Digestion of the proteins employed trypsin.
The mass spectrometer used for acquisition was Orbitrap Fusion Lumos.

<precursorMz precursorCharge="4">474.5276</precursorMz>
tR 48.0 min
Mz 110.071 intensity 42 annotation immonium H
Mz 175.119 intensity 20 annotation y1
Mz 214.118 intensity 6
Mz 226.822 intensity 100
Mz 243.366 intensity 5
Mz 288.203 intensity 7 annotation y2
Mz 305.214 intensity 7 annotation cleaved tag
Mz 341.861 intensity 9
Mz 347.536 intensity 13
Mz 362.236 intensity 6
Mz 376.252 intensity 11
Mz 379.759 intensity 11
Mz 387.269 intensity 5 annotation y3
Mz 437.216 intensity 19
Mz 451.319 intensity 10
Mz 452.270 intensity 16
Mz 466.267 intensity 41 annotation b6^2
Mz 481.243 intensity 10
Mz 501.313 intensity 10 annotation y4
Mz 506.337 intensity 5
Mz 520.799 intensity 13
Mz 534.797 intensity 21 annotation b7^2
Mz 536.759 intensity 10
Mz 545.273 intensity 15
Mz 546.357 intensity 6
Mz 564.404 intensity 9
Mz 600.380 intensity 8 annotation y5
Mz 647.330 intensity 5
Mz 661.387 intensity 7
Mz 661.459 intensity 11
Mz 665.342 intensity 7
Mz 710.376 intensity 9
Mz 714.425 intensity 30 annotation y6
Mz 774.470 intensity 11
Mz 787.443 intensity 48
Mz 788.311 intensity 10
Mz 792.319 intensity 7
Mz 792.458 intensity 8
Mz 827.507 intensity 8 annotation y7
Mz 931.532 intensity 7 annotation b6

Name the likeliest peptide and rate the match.
(tmtpro)-RVEGGQHLNVNVLR - 0.99

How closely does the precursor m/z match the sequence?
Referenced to the computed m/z of 474.5278, the error is -0.5 ppm.